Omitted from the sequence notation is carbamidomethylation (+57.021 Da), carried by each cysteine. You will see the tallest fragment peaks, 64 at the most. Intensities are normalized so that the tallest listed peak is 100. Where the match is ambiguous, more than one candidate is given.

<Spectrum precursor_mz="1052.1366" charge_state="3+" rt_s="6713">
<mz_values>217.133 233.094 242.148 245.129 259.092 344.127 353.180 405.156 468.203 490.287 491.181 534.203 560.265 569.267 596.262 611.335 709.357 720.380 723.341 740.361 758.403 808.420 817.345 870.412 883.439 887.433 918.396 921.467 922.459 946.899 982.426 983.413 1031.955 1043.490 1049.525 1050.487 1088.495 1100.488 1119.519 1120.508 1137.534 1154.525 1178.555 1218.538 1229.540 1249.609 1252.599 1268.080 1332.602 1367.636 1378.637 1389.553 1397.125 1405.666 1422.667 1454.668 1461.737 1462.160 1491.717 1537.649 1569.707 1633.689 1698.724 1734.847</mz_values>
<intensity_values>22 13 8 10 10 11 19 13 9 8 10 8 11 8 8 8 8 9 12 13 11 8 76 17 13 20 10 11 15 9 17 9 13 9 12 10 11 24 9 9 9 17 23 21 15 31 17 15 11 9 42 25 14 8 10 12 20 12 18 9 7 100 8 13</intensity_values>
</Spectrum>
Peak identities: 490.287: y4, 720.380: y6, 883.439: y7, 1043.490: y8, 1100.488: y9, 1229.540: y10, 1389.553: y11, 1633.689: y13, 817.345: y13++, 740.361: b7, 887.433: b8, 1050.487: b9, 1137.534: b10, 1422.667: b13, 353.180: b3-NH3, 723.341: b7-NH3, 870.412: b8-NH3, 1119.519: b10-H2O, 1120.508: b10-NH3, 217.133: internal PF-CO, 242.148: internal QL, 245.129: internal PF, 405.156: internal PFC, 534.203: internal PFCE
ID: QQLQGGQFYSLDGVPFCEGCYTETLEK
P(correct): 0.99
Runners-up: none found
Share of listed intensity explained: 47% | Backbone bonds with an ion: 13 of 26 | Precursor neutral mass: 3153.388 Da
Probable co-eluting peptide: ELQDQLEAEQYFSTLYK, charge 2, m/z 1053.00; its peaks: 611.335: y5, 758.403: y6, 921.467: y7, 1049.525: y8, 1249.609: y10

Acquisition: Sample: Cricetulus griseus. Conditions of this sample: strain: CHO-K1 (monoclonal antibody producing); material: cells; medium: SFM-II; treatment: temperature shift to 31 °C. The digestion used trypsin. For these measurements the instrument was Orbitrap Eclipse and fragmentation was done by HCD.